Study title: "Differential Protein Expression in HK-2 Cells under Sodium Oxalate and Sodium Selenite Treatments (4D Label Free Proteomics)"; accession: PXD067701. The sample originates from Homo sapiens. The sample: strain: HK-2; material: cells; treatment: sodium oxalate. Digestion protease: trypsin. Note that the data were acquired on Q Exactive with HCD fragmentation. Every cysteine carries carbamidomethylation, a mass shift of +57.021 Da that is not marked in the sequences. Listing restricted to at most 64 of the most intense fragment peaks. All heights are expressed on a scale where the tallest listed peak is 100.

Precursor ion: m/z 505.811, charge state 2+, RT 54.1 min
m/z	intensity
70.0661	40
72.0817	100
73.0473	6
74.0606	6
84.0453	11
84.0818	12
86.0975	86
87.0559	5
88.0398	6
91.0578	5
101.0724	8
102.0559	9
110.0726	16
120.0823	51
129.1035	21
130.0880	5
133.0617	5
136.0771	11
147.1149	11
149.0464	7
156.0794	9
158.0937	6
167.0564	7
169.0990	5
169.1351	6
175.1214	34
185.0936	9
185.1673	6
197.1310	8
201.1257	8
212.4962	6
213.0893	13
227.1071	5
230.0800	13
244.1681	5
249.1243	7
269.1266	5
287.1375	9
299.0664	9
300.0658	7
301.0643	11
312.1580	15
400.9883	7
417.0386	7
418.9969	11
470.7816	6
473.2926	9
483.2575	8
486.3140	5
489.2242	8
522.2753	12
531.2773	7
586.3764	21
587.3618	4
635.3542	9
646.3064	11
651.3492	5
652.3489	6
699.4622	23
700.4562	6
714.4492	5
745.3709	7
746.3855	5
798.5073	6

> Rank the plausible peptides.
1. DPVLLQGIR [0.95]

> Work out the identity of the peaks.
175.1214 (y1); 473.2926 (y4); 586.3764 (y5); 699.4622 (y6); 213.0893 (b2); 312.1580 (b3); 158.0937 (y1-NH3); 88.0398 (a1); 185.0936 (a2); 169.1351 (int PV-CO); 197.1310 (int PV); 70.0661 (immonium P); 72.0817 (immonium V); 84.0453 (immonium Q-NH3); 86.0975 (immonium L/I); 101.0724 (immonium Q)

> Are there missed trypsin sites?
None were missed.